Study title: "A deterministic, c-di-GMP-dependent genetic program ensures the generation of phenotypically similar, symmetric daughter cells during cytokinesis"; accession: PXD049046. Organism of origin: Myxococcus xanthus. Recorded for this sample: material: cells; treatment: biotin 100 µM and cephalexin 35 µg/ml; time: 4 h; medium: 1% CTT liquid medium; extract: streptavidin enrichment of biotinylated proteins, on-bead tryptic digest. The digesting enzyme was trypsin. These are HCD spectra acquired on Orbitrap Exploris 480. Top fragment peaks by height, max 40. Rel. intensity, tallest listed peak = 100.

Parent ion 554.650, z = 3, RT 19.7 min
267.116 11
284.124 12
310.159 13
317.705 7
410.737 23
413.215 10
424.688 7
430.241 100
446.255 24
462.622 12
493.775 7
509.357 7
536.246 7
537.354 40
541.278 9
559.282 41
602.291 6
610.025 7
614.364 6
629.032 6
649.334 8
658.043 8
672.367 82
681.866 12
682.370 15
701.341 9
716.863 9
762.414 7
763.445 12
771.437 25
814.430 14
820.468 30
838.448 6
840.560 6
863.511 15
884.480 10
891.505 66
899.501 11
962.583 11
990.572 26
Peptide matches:
1. VRPLAPEGAVLEPGTR [99%]
PTMs: none; Formula: C73H124N22O22; Calculated monoisotopic mass: 1660.9261 Da; Intensity explained: 75%; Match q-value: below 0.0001; Protein match: Myxococcus xanthus double-CXXCG motif paralogous family (HNV28_00540, A0A7Y4ICT5); Taxon: Myxococcus xanthus; Stretches of unproven order: V1-A5, P13-R16
Ion assignments: y4 = 430.24, y5 = 559.28, y6 = 672.37, y7 = 771.44, y9 = 899.50, b5 = 537.35, b6++ = 317.71, b7 = 763.45, b8 = 820.47, b8++ = 410.74, b9 = 891.51, b9++ = 446.26, b10 = 990.57, y4-NH3 = 413.22, y5-H2O = 541.28, a5 = 509.36, a9 = 863.51, a10 = 962.58, int PEG = 284.12